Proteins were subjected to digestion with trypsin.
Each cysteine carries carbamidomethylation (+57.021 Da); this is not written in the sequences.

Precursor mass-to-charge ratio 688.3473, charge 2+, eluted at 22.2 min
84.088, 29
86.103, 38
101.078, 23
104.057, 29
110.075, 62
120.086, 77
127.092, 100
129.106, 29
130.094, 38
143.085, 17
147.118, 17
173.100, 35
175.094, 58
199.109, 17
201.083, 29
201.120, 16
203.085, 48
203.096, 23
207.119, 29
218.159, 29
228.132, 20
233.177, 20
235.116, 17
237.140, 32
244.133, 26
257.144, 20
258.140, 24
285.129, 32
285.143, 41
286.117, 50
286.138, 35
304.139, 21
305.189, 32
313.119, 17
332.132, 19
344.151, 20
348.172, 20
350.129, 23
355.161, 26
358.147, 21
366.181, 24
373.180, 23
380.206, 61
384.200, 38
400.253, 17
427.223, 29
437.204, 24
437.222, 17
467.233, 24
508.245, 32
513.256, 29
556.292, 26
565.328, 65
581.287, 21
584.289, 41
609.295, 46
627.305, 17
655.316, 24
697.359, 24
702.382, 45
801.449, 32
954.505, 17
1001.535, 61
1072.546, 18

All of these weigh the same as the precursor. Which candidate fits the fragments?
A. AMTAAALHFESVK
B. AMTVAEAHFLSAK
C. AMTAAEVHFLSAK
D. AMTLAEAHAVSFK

It's C: AMTAAEVHFLSAK. The b and y ions that match come to 6 for A, 7 for B, 9 for C and 5 for D.

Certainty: 99%
Peak identities: y1 147.118; a2 175.094; y2-NH3 201.120; b2 203.085; b3-H2O 286.117; b3 304.139; y3 305.189; int. EVH 366.181; int. VHF 384.200; y4-H2O 400.253; y5 565.328; y6 702.382; y7 801.449; y9 1001.535; y10 1072.546